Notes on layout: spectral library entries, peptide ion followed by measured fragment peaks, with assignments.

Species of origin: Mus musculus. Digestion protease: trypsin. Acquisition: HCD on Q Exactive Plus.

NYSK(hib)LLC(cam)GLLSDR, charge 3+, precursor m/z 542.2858
	115.086: 4
	116.017: 6
	120.081: 11
	127.050: 7
	131.118: 4
	132.102: 6
	133.043: 46 [imm. C(cam)]
	136.076: 17 [imm. Y]
	143.118: 10
	152.107: 9
	158.093: 12 [y1-NH3]
	170.118: 51
	173.483: 20
	175.119: 66 [y1]
	183.114: 4
	187.145: 18
	199.180: 7 [int(LL-CO)]
	203.066: 5 [int(SD)]
	218.060: 18 [int(C(cam)G)]
	227.175: 4 [int(LL)]
	233.092: 6
	250.119: 43 [a2]
	273.120: 12 [y2-NH3]
	274.179: 4
	278.114: 31 [b2]
	284.161: 12
	290.143: 16 [y2]
	294.182: 4
	300.230: 6
	302.173: 20 [y5²⁺]
	331.143: 20 [int(LC(cam)G)]
	347.136: 9 [b3-H2O]
	360.153: 11 [y3-NH3]
	365.146: 5 [b3]
	377.179: 64 [y3]
	382.177: 5
	397.244: 6 [int(SK(hib)L-H2O)]
	410.702: 6 [y7²⁺]
	415.256: 18 [int(SK(hib)L)]
	447.228: 5
	473.239: 9 [y4-NH3]
	475.222: 10
	490.263: 92 [y4]
	528.332: 4
	544.242: 5
	561.267: 30 [b4-H2O]
	579.274: 15 [b4]
	588.316: 5
	603.348: 22 [y5]
	647.342: 5
	660.369: 100 [y6]
	662.363: 5
	664.364: 6 [a5]
	674.353: 10 [b5-H2O]
	675.345: 7 [b5-NH3]
	692.367: 20 [b5]
	799.425: 6
	803.370: 6 [y7-NH3]
	805.455: 6 [b6]
	820.401: 81 [y7]
	933.473: 16 [y8]
	934.491: 9
	1006.485: 5
	1046.574: 10 [y9]
Est. probability: 0.90

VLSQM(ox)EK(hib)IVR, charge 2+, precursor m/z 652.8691
	105.066: 9
	120.081: 8
	129.102: 7
	136.076: 21
	147.113: 5
	152.107: 11
	159.113: 7
	170.118: 47
	173.129: 6
	173.473: 13
	175.119: 51 [y1]
	181.061: 6
	185.165: 83 [a2]
	187.108: 6
	187.145: 22
	201.124: 9
	207.113: 14
	213.161: 33 [b2]
	216.098: 15
	219.114: 14
	219.149: 8
	235.108: 7
	255.146: 5
	267.115: 8
	272.172: 14
	274.188: 26 [y2]
	317.219: 7
	383.220: 8
	387.271: 25 [y3]
	407.246: 5
	411.248: 7
	462.768: 6
	494.270: 8 [y7-H2O²⁺]
	496.303: 9
	533.296: 6
	540.292: 7
	546.792: 6 [y8²⁺]
	566.279: 15
	601.408: 19 [y4]
	639.367: 5
	665.348: 16
	730.447: 34 [y5]
	740.408: 8
	760.423: 12
	811.488: 13
	813.484: 37 [y6-CH4SO]
	827.444: 7
	877.486: 32 [y6]
	879.472: 16
	914.470: 8
	924.523: 10
	941.553: 17
	942.535: 17
	988.513: 6 [y7-NH3]
	1005.548: 5 [y7]
	1006.544: 5 [y7 13C]
	1007.533: 7
	1010.558: 6
	1011.545: 7
	1028.576: 100 [y8-CH4SO]
	1053.556: 6
	1071.553: 18
	1092.570: 40 [y8]
	1246.569: 7
Est. probability: 0.90

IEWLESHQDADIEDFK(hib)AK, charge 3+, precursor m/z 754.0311
	102.055: 8 [imm. E]
	110.072: 25 [imm. H]
	120.081: 24 [imm. F]
	129.102: 21 [y1-H2O]
	130.086: 14 [y1-NH3]
	136.075: 14
	143.118: 27
	147.113: 27 [y1]
	152.107: 9
	159.092: 77 [imm. W]
	170.118: 75
	171.112: 20
	173.475: 12
	187.145: 32
	200.141: 9 [y2-H2O]
	201.124: 10 [y2-NH3]
	215.140: 100 [a2]
	218.150: 36 [y2]
	225.097: 13 [int(SH)]
	234.144: 7
	243.134: 57 [b2]
	272.177: 21
	290.080: 8
	328.225: 23
	404.232: 7
	429.216: 18 [b3]
	432.283: 26 [y3]
	459.263: 10
	467.227: 9 [int(LESH)]
	477.235: 7 [int(DFK(hib))]
	567.221: 9
	579.352: 29 [y4]
	598.301: 7
	654.251: 10
	694.378: 21 [y5]
	695.393: 9
	710.318: 9
	751.864: 16 [y12²⁺]
	781.360: 9
	783.302: 12
	795.376: 15 [y13²⁺]
	820.421: 12
	823.423: 37 [y6]
	841.393: 8
	883.443: 11
	896.385: 21
	916.439: 12 [y15²⁺]
	933.501: 16
	936.507: 15 [y7]
	1009.478: 15 [y16²⁺]
	1051.534: 15 [y8]
	1065.440: 8
	1074.500: 9
	1082.460: 17
	1122.569: 11 [y9]
	1207.610: 13
	1237.596: 22 [y10]
	1238.615: 11
	1324.587: 9 [b11]
	1336.666: 8
	1348.630: 14 [y11-NH3]
	1365.646: 16 [y11]
	1440.617: 8
	1586.676: 7
Est. probability: 0.90